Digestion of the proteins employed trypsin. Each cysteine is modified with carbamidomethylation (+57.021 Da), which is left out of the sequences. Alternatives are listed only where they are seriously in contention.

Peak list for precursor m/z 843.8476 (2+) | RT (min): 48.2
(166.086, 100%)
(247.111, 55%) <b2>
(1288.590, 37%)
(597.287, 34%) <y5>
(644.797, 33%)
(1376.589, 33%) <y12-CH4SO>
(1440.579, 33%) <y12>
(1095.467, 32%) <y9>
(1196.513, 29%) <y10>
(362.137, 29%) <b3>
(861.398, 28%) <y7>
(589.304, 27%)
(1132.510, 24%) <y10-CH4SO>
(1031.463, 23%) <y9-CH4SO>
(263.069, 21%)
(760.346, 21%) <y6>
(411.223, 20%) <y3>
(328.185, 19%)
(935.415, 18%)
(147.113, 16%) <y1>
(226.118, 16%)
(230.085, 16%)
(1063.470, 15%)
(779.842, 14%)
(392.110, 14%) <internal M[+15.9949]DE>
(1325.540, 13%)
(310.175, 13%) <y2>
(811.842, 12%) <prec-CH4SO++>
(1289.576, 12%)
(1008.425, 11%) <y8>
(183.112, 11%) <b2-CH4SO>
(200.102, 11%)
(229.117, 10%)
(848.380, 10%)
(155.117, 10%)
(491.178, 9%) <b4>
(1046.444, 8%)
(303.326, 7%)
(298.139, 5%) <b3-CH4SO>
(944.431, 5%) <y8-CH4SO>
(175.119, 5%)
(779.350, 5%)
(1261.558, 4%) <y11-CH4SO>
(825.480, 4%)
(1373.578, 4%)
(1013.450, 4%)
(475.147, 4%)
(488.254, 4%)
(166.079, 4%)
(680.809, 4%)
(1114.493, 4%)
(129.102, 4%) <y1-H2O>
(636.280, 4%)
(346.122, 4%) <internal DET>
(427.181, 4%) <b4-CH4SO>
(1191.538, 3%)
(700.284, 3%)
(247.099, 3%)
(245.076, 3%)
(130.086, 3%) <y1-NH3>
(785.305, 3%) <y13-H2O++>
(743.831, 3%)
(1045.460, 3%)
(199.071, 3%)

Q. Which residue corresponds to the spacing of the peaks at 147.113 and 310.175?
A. With a residue mass of 163.063, tyrosine (Y) matches the gap of 163.062.

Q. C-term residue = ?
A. Lysine, written K.

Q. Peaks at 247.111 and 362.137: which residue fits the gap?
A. A residue mass of 115.027, that of aspartate (D), matches the observed gap of 115.026.

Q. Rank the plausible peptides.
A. VM[+15.9949]DETSM[+15.9949]TYGETYK (0.99)